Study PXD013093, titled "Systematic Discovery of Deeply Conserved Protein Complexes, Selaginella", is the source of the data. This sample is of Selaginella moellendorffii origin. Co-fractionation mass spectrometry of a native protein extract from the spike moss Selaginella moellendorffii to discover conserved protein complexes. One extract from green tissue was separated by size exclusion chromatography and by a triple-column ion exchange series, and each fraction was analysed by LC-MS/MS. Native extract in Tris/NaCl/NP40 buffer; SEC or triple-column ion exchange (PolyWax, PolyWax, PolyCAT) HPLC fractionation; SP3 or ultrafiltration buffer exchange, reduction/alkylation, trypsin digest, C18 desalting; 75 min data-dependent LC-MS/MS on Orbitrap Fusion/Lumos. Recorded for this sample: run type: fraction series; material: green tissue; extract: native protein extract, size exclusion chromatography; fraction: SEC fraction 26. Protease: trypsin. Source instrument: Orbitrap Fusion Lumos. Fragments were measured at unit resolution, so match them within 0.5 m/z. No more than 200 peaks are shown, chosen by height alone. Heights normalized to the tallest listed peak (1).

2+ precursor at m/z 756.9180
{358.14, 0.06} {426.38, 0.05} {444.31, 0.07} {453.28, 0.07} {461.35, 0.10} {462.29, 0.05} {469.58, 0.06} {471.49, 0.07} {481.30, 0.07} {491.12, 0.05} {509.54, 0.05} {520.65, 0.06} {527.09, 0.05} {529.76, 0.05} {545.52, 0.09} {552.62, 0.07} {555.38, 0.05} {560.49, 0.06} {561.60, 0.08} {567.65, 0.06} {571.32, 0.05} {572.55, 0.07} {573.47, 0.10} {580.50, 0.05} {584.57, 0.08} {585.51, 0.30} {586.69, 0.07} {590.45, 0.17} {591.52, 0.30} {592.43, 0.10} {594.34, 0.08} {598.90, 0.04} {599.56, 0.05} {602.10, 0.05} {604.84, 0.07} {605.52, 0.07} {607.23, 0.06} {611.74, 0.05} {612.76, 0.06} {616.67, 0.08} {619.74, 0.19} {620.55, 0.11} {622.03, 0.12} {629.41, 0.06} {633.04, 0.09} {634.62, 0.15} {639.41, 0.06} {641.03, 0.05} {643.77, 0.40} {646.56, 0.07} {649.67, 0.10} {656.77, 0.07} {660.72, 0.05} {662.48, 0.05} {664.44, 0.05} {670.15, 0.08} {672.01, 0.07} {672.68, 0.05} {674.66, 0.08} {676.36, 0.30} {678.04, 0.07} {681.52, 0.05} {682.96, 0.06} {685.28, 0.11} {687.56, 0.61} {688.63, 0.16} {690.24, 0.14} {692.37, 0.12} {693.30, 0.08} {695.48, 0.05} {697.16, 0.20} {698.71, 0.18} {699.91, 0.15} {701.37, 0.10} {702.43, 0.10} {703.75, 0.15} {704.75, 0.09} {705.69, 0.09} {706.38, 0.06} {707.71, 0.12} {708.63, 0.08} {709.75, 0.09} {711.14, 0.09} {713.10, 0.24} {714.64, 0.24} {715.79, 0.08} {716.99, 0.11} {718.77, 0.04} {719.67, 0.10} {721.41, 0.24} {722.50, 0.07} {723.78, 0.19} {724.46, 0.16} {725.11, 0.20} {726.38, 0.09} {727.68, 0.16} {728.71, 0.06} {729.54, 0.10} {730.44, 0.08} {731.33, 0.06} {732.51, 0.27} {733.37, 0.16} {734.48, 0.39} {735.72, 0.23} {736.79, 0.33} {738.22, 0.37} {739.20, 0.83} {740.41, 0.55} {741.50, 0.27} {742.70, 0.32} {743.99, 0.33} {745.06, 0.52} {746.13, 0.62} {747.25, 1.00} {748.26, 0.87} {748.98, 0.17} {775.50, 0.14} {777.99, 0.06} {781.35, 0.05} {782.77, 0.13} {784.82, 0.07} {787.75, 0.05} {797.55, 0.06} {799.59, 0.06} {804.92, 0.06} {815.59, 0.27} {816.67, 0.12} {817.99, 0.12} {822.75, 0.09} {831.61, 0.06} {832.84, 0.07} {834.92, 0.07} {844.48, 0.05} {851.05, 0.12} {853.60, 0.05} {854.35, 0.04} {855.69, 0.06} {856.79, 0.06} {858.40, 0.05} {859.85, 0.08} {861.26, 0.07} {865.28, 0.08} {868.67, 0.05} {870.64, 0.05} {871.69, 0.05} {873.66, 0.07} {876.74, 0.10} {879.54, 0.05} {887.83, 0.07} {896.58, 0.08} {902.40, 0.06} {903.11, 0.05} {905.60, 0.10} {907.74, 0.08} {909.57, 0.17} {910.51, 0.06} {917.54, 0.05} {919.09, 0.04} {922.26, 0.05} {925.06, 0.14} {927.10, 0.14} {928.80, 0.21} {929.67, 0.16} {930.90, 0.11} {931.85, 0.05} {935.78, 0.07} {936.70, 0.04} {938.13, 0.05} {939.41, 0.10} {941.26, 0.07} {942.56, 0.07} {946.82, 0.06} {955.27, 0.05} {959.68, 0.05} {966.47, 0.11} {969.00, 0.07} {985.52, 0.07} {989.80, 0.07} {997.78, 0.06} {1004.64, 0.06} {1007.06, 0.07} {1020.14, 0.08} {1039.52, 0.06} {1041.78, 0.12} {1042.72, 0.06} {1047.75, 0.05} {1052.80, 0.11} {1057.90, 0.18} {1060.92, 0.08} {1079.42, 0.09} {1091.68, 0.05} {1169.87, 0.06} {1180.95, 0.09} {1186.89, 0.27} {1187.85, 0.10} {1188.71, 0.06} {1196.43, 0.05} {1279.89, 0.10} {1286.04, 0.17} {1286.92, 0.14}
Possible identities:
  NIVEEIKPEQVSK [99%]
Calculated mass: 1511.8195 Da; Error: +1.3 ppm; Intensity explained: 17%; Taxon: Selaginella moellendorffii; Precursor neutral mass: 1511.821 Da; Order not shown by the fragments: N1-I2, S12-K13
Labelled peaks: 461.35 = y4, 590.45 = y5, 687.56 = y6, 815.59 = y7, 928.80 = y8, 1057.90 = y9, 1186.89 = y10, 1286.04 = y11, 643.77 = y11^2, 585.51 = b5, 698.71 = b6, 1052.80 = b9, 1180.95 = b10, 1279.89 = b11, 573.47 = y5-17, 681.52 = b6-17, 905.60 = b8-18, 586.69 = b5+i, 688.63 = y6+i, 816.67 = y7+i, 929.67 = y8+i, 1187.85 = y10+i, 1286.92 = y11+i